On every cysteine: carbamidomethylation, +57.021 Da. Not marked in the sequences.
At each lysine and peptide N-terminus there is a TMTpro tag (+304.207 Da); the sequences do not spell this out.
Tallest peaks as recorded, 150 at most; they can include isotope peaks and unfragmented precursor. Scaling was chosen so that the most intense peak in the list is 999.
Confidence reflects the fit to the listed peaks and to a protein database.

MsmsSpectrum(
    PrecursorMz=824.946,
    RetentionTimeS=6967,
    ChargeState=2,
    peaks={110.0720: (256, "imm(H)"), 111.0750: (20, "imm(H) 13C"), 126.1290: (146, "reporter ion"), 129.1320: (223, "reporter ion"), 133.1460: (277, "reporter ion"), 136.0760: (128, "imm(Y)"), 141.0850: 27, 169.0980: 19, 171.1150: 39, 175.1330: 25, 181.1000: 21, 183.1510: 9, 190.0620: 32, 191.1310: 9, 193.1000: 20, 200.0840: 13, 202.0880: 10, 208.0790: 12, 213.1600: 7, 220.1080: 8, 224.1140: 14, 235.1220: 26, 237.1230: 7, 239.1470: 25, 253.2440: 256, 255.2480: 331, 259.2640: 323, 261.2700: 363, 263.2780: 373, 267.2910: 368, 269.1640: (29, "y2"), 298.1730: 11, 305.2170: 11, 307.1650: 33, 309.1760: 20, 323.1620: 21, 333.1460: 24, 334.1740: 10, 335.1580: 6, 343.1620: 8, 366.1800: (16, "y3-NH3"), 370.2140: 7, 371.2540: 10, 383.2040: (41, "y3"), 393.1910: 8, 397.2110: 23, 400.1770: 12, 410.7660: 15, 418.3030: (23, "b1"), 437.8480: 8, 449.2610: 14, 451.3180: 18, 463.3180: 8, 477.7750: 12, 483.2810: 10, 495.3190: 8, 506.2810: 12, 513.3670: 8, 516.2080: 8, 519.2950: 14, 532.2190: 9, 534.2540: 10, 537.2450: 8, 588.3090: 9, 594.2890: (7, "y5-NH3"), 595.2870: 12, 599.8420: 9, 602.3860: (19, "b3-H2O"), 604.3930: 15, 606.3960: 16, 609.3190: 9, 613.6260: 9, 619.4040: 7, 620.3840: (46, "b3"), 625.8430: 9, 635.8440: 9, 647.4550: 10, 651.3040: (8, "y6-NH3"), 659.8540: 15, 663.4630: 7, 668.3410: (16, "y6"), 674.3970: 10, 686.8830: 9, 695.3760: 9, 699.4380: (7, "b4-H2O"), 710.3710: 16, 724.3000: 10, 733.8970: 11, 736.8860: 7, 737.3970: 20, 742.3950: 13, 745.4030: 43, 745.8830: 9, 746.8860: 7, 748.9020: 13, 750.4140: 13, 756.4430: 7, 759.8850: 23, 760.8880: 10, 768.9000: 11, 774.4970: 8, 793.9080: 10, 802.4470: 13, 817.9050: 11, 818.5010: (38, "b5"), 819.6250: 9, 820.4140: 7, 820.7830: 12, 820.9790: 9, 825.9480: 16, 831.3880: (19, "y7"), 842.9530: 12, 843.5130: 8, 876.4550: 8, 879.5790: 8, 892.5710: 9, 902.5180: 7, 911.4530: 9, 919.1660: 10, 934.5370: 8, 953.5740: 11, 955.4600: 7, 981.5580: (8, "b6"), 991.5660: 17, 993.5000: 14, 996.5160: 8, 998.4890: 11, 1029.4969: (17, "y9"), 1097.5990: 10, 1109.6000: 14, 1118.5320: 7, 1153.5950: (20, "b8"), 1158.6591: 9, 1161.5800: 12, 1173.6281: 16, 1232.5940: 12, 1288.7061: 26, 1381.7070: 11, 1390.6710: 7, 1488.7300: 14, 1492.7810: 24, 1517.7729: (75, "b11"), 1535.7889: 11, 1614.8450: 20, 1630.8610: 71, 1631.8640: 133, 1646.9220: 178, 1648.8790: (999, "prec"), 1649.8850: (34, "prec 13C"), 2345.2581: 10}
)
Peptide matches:
  LTTPTYGDLNHL [moderate, 80%]
Observed mass: 1647.877 Da

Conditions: Sample: Cricetulus griseus. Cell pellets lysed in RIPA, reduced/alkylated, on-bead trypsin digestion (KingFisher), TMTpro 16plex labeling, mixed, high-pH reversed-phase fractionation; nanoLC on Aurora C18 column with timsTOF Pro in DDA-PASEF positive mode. Sample conditions: run type: fraction series; strain: CHO-K1 GS; material: cells; extract: tryptic peptides, high pH reversed-phase fraction; fraction: fraction 3. Cleaved with trypsin. MS instrument: timsTOF Pro.